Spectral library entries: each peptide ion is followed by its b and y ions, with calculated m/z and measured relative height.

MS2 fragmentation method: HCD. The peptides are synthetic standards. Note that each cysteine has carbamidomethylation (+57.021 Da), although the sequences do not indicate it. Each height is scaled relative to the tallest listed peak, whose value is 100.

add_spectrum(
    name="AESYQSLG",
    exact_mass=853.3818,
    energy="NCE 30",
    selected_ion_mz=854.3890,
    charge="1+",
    data=[
    (189.123, 15, "y2+"),
    (201.087, 66, "b2+"),
    (288.119, 100, "b3+"),
    (404.214, 19, "y4+"),
    (451.182, 21, "b4+"),
    (579.241, 18, "b5+"),
    (666.273, 21, "b6+"),
    (779.357, 4, "b7+")
]
)

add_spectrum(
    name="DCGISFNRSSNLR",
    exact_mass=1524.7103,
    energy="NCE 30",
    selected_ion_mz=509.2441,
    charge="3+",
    data=[
    (175.119, 4, "y1+"),
    (276.065, 7, "b2+"),
    (333.086, 6, "b3+"),
    (423.731, 2, "y7++"),
    (497.265, 6, "y8++"),
    (540.781, 43, "y9++"),
    (576.310, 1, "y5+"),
    (597.323, 14, "y10++"),
    (625.834, 100, "y11++"),
    (705.849, 2, "y12++")
]
)

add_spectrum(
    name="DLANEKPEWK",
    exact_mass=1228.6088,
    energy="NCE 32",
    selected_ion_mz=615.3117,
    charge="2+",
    data=[
    (147.113, 25, "y1+"),
    (229.118, 88, "b2+"),
    (300.155, 19, "b3+"),
    (333.192, 65, "y2+"),
    (408.716, 1, "y6++"),
    (414.198, 8, "b4+"),
    (462.235, 5, "y3+"),
    (465.738, 20, "y7++"),
    (501.256, 61, "y8++"),
    (543.241, 14, "b5+"),
    (557.798, 19, "y9++"),
    (559.287, 100, "y4+"),
    (671.336, 2, "b6+"),
    (687.382, 29, "y5+"),
    (768.389, 2, "b7+"),
    (816.425, 22, "y6+"),
    (897.431, 17, "b8+"),
    (930.468, 42, "y7+"),
    (1001.505, 55, "y8+"),
    (1083.510, 5, "b9+")
]
)

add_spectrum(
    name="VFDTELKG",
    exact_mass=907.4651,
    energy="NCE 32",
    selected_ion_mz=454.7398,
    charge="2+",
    data=[
    (204.134, 97, "y2+"),
    (247.144, 26, "b2+"),
    (317.218, 58, "y3+"),
    (362.171, 6, "b3+"),
    (405.206, 2, "y7++"),
    (446.261, 12, "y4+"),
    (463.219, 1, "b4+"),
    (547.309, 47, "y5+"),
    (662.336, 100, "y6+"),
    (809.404, 72, "y7+")
]
)

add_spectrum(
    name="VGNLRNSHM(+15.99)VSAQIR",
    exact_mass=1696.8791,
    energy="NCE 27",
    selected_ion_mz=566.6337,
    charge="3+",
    data=[
    (157.097, 4, "b2+"),
    (175.119, 7, "y1+"),
    (410.721, 14, "y7++"),
    (439.733, 64, "b8++"),
    (479.250, 11, "y8++"),
    (487.299, 14, "y4+"),
    (513.251, 100, "b9++"),
    (562.785, 43, "b10++"),
    (574.331, 79, "y5+"),
    (579.788, 4, "y10++"),
    (606.301, 7, "b11++"),
    (657.838, 11, "y11++"),
    (673.399, 68, "y6+"),
    (705.849, 11, "b13++"),
    (714.380, 7, "y12++"),
    (741.400, 14, "b7+"),
    (771.402, 14, "y13++"),
    (799.913, 36, "y14++"),
    (820.435, 32, "y7+"),
    (878.459, 21, "b8+")
]
)

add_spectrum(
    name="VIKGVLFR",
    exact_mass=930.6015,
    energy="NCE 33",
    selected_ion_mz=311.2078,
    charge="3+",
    data=[
    (175.119, 42, "y1+"),
    (213.160, 4, "b2+"),
    (322.187, 47, "y2+"),
    (341.255, 2, "b3+"),
    (360.232, 8, "y6++"),
    (398.276, 8, "b4+"),
    (435.271, 27, "y3+"),
    (497.345, 2, "b5+"),
    (534.340, 8, "y4+"),
    (591.361, 100, "y5+"),
    (719.456, 19, "y6+")
]
)

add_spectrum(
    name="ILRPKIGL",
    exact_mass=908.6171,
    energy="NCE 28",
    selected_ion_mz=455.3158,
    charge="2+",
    data=[
    (132.102, 25, "y1+"),
    (189.123, 70, "y2+"),
    (227.175, 12, "b2+"),
    (302.207, 12, "y3+"),
    (304.716, 5, "b5++"),
    (361.258, 42, "b6++"),
    (383.277, 37, "b3+"),
    (389.769, 39, "b7++"),
    (398.774, 100, "y7++"),
    (430.302, 2, "y4+"),
    (527.355, 24, "y5+"),
    (608.424, 96, "b5+"),
    (683.456, 40, "y6+"),
    (721.508, 78, "b6+"),
    (778.530, 22, "b7+"),
    (796.540, 65, "y7+")
]
)